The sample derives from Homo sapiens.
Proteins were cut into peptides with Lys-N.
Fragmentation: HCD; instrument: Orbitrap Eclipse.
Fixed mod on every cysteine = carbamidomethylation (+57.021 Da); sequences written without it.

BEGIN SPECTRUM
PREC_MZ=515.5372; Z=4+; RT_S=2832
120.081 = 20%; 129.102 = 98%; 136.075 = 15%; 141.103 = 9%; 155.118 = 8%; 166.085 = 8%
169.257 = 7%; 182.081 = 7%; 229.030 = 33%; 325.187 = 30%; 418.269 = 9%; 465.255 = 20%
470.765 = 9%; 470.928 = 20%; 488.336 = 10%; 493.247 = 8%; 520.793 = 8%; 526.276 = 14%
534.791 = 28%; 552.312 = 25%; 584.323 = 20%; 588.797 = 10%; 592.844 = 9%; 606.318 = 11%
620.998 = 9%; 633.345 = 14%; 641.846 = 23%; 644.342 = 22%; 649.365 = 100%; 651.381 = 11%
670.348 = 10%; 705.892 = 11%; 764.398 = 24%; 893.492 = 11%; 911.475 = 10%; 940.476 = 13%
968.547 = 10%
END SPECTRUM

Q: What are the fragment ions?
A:
182.08  y1
552.31  y4
649.37  y5
325.19  y5^2
764.40  y6
644.34  y16^3
670.35  b6
534.79  b9^2
584.32  b10^2
705.89  b12^2
470.93  b12^3
526.28  b9-NH3^2
136.08  imm Y

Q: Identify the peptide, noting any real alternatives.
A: KAENQVRLEVKDPTRIY
How sure: almost certain